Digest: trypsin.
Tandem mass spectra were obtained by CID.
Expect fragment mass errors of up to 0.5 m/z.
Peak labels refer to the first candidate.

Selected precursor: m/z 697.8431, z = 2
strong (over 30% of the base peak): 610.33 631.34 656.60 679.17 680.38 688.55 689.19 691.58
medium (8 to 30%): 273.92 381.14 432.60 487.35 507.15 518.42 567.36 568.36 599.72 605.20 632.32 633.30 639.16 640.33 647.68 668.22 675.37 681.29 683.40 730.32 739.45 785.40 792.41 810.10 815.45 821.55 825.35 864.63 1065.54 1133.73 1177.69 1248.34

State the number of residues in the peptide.
14 residues.

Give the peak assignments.
381.14	y3
567.36	b6-18
568.36	b6-18 isotope
610.33	y6
656.60	b7
688.55	precursor-18^2+
739.45	y7
785.40	b8
792.41	y8-18
1065.54	y11
1177.69	b12

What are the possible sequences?
SLEAAIAEGGDYAK
ID confidence: very high

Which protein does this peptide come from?
Basic membrane protein A (SAMN02745229_01754, A0A1M5YUZ2, Butyrivibrio fibrisolvens), residues 373 to 386.

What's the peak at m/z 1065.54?
The identity of the m/z 1065.54 peak is y11: the last 11 residues (AAIAEGGDYAK), charge 1+.

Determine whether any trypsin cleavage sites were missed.
The peptide contains none.

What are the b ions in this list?
b7, b8 and b12.